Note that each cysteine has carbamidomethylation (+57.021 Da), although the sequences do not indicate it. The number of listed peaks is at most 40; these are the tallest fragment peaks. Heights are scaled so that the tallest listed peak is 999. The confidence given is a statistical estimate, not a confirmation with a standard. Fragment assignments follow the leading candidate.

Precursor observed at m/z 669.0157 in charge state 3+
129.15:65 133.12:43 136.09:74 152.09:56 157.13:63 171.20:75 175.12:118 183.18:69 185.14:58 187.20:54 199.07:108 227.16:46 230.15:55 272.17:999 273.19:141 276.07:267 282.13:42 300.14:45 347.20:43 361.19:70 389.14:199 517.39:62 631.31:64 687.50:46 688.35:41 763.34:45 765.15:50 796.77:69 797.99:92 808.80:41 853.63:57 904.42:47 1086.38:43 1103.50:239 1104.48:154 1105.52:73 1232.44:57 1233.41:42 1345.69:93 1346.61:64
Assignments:
175.12: y1 +R
276.07: y2 +T
347.20: y3 +A
517.39: y5 +AV
389.14: y7++ +M[Oxidation]L
631.31: y11++
796.77: y14++ +SDE
853.63: y15++ +I
199.07: b2 +TP
300.14: b3 +T
157.13: y1-H2O
282.13: b3-H2O
171.20: a2
272.17: a3
Candidate: TPTISDEVKQEM[Oxidation]LAVATR
Probability: 0.99
Calculated monoisotopic mass: 2004.0198 Da
Matched intensity: 54%
Organism: Escherichia coli
Residues the ladder does not order: T1-P2, S5-E7, V8-E11, M12-L13, A14-V15

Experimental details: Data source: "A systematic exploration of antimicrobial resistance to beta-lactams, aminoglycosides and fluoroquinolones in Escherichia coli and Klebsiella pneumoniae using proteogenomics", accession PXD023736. The sample was prepared from Escherichia coli. Conditions of this sample: material: cell pellet; medium: Mueller-Hinton II broth; time: overnight culture. Peptides were produced with trypsin as the protease. Spectra from Orbitrap Fusion Lumos, fragmentation method HCD. Expect fragment mass errors of up to 0.5 m/z.